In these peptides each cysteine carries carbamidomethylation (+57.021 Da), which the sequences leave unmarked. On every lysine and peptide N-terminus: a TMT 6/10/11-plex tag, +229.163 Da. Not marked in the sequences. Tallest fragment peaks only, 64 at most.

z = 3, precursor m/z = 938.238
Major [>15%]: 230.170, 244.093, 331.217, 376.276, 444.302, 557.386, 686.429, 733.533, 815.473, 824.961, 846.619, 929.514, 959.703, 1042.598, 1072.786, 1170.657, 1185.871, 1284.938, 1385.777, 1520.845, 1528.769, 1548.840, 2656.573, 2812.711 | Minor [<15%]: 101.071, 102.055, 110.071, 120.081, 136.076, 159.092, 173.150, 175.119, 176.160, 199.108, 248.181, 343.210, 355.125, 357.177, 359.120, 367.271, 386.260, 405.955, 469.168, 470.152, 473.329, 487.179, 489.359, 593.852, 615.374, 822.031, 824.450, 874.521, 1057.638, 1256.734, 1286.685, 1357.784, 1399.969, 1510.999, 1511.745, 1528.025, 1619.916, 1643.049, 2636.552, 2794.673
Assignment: TILEENIQDQDVLLLIKK
Assignment confidence: 99%
Also possible: none in contention
Monoisotopic mass: 2811.6930 Da
Share of listed intensity explained: 66%
Bonds covered: 17 of 17
Source protein: Ubiquitin-associated domain-containing protein 1 (UBAC1, Q9BSL1)
Order not shown by the fragments: none
Peak annotations:
parent 2812.711
intact tag 230.170
b6 929.514
y4 959.703
b7 1042.598
y1 376.276
y5 1072.786
y6 1185.871
y2 733.533
b4 686.429
y3 846.619
b5 815.473
b3 557.386
y7 1284.938
b11 1528.769
b2 444.302
b1 331.217
internal EN 244.093
b8 1170.657
internal QDQD 487.179
internal DQD 359.120
Imm-Q 101.071
y9 1528.025
b11-NH3 1511.745
y10 1643.049
internal ENI 357.177
y9-NH3 1510.999
y2++ 367.271
y10++ 822.031
y8 1399.969
Imm-E 102.055

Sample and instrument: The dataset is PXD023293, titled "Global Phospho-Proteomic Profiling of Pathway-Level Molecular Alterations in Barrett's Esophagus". The sample originates from Homo sapiens. Sample details: material: esophageal biopsy; multiplexed: Barrett's esophagus, paired adjacent normal and non-Barrett's control biopsies. Enzymatic digestion was performed using trypsin. Instrument for these spectra: Q Exactive HF-X. Where isotope peaks gave a fragment's charge, it was converted to its singly charged m/z.